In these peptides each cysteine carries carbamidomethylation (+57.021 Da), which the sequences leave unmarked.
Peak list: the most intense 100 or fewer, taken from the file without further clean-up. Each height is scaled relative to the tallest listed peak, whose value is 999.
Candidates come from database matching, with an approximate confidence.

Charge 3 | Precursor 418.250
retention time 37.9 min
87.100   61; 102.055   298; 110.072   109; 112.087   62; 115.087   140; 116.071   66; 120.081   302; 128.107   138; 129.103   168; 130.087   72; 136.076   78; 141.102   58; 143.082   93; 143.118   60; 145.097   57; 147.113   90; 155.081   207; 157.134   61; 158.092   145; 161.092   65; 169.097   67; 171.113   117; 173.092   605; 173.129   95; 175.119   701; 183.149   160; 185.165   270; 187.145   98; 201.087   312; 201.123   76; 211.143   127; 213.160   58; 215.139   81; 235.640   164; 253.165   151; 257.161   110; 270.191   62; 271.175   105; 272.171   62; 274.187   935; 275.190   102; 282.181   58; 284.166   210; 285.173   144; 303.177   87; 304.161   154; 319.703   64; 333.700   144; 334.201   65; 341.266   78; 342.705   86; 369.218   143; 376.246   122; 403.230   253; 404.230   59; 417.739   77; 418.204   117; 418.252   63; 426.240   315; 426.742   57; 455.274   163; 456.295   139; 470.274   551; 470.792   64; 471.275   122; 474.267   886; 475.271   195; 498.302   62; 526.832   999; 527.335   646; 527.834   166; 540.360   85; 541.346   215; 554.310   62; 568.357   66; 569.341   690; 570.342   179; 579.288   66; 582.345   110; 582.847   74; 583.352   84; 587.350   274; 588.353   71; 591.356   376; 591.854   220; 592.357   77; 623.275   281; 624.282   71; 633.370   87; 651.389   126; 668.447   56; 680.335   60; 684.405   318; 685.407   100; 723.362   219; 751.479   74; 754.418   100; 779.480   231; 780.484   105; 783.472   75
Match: AEIRVPLAEVR
Probability correct: 0.99
Lower-ranked matches: none in contention
Modified residues: none | Share of listed intensity explained: 66% | Order taken from the database: I3-R4
Peak annotations:
- imm E, 102.06
- imm R-NH3, 112.09
- y1-NH3, 158.09
- a2, 173.09
- y1, 175.12
- internal-PL-CO, 183.15
- b2, 201.09
- internal-PL, 211.14
- b4²⁺, 235.64
- y2-NH3, 257.16
- internal-IR, 270.19
- y2, 274.19
- y2 iso1, 275.19
- internal-PLA, 282.18
- b5²⁺, 285.17
- b6²⁺, 333.70
- b6²⁺ iso1, 334.20
- y6²⁺, 342.71
- y3, 403.23
- y3 iso1, 404.23
- parent³⁺, 418.25
- b4, 470.27
- b4 iso1, 471.28
- y4, 474.27
- y4 iso1, 475.27
- internal-EIRV, 498.30
- y9²⁺, 526.83
- y9²⁺ iso1, 527.34
- y9²⁺ iso2, 527.83
- a5, 541.35
- b5, 569.34
- b5 iso1, 570.34
- y10-H2O²⁺, 582.35
- y10-H2O²⁺ iso1, 582.85
- y10-H2O²⁺ iso2, 583.35
- y5, 587.35
- y5 iso1, 588.35
- y10²⁺, 591.36
- y10²⁺ iso1, 591.85
- y10²⁺ iso2, 592.36
- y6, 684.41
- y6 iso1, 685.41
- a7, 751.48
- b7, 779.48
- b7 iso1, 780.48
- y7, 783.47

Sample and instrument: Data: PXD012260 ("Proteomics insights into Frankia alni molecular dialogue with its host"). The sample was prepared from Frankia alni ACN14a. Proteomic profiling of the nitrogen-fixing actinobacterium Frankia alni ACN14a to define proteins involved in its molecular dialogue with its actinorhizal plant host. The sample: strain: ACN14a. The protease here was trypsin. Which instrument? Q Exactive.